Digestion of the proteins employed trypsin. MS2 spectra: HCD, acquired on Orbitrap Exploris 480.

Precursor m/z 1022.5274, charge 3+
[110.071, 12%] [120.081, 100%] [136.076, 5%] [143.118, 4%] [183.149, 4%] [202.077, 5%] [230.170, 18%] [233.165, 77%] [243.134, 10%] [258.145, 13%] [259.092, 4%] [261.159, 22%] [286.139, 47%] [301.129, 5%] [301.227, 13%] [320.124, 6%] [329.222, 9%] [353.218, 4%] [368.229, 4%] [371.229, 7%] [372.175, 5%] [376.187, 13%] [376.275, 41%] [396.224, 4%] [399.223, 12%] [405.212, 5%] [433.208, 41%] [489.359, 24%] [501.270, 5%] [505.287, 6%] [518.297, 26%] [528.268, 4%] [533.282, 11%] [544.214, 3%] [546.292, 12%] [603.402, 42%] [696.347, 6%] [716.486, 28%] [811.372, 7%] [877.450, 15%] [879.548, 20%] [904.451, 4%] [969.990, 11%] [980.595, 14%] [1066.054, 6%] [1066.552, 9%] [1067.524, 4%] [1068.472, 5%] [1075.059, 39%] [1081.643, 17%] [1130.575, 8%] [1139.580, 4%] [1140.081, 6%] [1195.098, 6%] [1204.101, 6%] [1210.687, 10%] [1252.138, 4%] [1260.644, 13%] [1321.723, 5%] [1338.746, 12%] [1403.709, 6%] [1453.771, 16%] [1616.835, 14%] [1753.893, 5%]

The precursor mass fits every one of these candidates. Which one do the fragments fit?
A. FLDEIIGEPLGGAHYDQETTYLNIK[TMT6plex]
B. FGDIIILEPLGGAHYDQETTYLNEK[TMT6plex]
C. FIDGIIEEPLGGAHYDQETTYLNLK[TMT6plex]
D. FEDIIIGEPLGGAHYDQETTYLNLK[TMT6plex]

Candidate C, FIDGIIEEPLGGAHYDQETTYLNLK[TMT6plex].

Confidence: secure
Ions assigned: 120.081 -> imm F, 233.165 -> a2, 286.139 -> int. IDG, 603.402 -> y3, 433.208 -> b4, 376.275 -> y1, 1075.059 -> y17++, 716.486 -> y4, 518.297 -> a5, 489.359 -> y2, 261.159 -> b2, 879.548 -> y5, 230.170 -> intact tag, 1081.643 -> y7, 1453.771 -> y10, 877.450 -> y12++, 980.595 -> y6, 1616.835 -> y11, 1260.644 -> y20++, 376.187 -> b3, 399.223 -> int. IDGI, 110.071 -> imm H, 546.292 -> b5, 1338.746 -> y9, 533.282 -> int. PLGGAH, 969.990 -> y15++, 243.134 -> int. IE, 1210.687 -> y8, 1066.552 -> y17-NH3++, 1130.575 -> y18-H2O++, 1204.101 -> y19++, 1066.054 -> y17-H2O++, 1195.098 -> y19-H2O++, 1140.081 -> y18++ isotope, 405.212 -> a4, 372.175 -> int. IEE, 136.076 -> imm Y, 1753.893 -> y12, 1321.723 -> y9-NH3, 301.129 -> int. HY, 396.224 -> int. PLGGA, 904.451 -> y13-NH3++, 259.092 -> int. EE, 1139.580 -> y18++, 1252.138 -> y20-NH3++, 544.214 -> int. HYDQ